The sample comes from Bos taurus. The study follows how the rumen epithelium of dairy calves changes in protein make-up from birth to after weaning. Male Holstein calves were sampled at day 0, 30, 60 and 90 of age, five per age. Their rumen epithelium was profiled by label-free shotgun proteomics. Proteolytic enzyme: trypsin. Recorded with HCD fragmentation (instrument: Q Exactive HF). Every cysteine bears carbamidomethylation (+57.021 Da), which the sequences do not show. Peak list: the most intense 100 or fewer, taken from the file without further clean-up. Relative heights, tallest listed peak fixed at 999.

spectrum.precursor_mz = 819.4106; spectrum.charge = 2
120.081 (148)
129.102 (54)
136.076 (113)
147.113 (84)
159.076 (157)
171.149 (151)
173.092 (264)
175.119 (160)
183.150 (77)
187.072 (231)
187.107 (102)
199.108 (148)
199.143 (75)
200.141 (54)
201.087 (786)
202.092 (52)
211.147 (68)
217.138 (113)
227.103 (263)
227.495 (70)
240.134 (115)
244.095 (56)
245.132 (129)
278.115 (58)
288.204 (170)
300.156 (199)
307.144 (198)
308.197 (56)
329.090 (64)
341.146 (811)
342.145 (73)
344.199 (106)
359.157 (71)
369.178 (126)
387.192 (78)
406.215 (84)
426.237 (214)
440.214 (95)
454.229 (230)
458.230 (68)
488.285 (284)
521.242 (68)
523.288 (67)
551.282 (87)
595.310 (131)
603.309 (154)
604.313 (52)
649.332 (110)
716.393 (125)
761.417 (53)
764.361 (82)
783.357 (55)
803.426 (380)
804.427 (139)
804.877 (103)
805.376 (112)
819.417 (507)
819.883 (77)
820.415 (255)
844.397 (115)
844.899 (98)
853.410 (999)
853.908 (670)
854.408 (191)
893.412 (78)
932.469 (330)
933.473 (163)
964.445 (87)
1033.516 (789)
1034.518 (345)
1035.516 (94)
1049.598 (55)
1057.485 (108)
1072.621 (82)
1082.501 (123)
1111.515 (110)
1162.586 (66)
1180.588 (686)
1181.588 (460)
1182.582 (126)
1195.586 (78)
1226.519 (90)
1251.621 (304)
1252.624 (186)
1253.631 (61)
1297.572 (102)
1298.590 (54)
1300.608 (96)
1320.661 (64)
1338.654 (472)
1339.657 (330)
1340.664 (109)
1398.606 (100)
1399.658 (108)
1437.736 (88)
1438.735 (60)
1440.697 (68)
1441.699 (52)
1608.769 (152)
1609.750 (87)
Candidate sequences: {"AEVSAFTESIDAELR": 0.99}
Share of listed intensity explained: 47%
Cleavages seen: 12 of 14
Residues whose order the peaks leave open: A1-E2, A12-E13
Fragment annotation: Imm-F 120.081, int(SA) 159.076, a2 173.092, y1 175.119, int(VS) 187.107, b2 201.087, b2 iso1 202.092, y2 288.204, b3 300.156, b4-18 369.178, b4 387.192, b5-18 440.214, b5 458.230, y4 488.285, y5 603.309, y5 iso1 604.313, y6 716.393, y7 803.426, y7 iso1 804.427, y8 932.469, y8 iso1 933.473, y9 1033.516, y9 iso1 1034.518, y9 iso2 1035.516, y10-18 1162.586, y10 1180.588, y10 iso1 1181.588, y10 iso2 1182.582, y11 1251.621, y11 iso1 1252.624, y11 iso2 1253.631, y12 1338.654, y12 iso1 1339.657, y12 iso2 1340.664, y13 1437.736, y13 iso1 1438.735
Likely co-fragmented peptide: DAIPENLPPLTADFAEDKDVCK (3+), giving y1 147.113, b2 187.072, y2 307.144, y3 406.215, y4 521.242, y5 649.332, y6 764.361, y8 964.445, y9 1111.515, y11 1297.572, y14 1608.769